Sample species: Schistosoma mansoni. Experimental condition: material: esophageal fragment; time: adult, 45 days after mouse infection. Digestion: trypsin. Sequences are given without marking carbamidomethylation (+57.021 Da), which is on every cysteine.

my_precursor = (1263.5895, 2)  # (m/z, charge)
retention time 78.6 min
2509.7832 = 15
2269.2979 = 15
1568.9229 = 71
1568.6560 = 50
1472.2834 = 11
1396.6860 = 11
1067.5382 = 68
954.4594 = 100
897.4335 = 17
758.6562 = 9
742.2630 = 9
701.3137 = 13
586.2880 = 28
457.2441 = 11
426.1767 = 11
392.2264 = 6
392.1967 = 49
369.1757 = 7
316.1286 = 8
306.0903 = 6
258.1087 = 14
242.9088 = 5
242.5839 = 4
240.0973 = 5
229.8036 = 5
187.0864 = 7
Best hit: EQWETENNVESILGPVDEYFK
ID confidence: 0.90
Calculated mass: 2525.1598 Da | Share of listed intensity explained: 53% | Bond coverage: 8 of 20 | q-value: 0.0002 | Protein match: Jab1/MPN domain metalloenzyme (M67 family) (A0A3Q0KLT6) | Residues: 32-52 | Taxon: Schistosoma mansoni | Precursor neutral mass: 2525.164 Da | Order taken from the database: E1-Q2, W3-V9, E10-I12, P15-V16, Y19-K21
Fragment annotation: 240.0973 [b2-H2O]; 258.1087 [b2]; 316.1286 [internal WE]; 369.1757 [internal GPVD]; 426.1767 [b3-H2O]; 457.2441 [y3]; 586.2880 [y4]; 701.3137 [y5]; 897.4335 [y7]; 954.4594 [y8]; 1067.5382 [y9]; 1396.6860 [y12]